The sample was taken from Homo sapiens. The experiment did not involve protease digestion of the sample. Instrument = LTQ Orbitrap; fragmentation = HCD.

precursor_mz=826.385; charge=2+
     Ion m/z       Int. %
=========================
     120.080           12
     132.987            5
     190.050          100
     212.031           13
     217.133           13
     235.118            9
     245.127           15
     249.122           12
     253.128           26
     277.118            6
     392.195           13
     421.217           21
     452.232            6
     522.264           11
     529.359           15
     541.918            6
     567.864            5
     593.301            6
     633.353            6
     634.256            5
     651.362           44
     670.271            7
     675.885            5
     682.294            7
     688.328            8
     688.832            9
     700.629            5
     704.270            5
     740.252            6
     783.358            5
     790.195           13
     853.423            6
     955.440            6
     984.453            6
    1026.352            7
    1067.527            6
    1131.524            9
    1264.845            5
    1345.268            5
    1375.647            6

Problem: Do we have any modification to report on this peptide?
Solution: Yes, oxidation on M7.

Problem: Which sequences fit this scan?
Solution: {"FEPFFMM[Oxidation]IATPAPH": "good", "FEPFFM[Oxidation]MIATPAPH": "speculative"}
The site of the modification is ambiguous.

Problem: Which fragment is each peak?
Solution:
| m/z | ion |
|---|---|
| 120.080 | imm. F |
| 235.118 | y2-H2O |
| 249.122 | a2 |
| 253.128 | y2 |
| 277.118 | b2 |
| 392.195 | int(PFF) |
| 421.217 | y4 |
| 522.264 | y5 |
| 593.301 | y6 |
| 670.271 | int(PFFMM[Oxidation]) |
| 688.328 | y12^2+ |
| 688.832 | y12^2+ isotope |
| 783.358 | int(PFFMM[Oxidation]I) |
| 853.423 | y8 |
| 984.453 | y9 |
| 1067.527 | y10-CH4SO |
| 1131.524 | y10 |
| 1375.647 | y12 |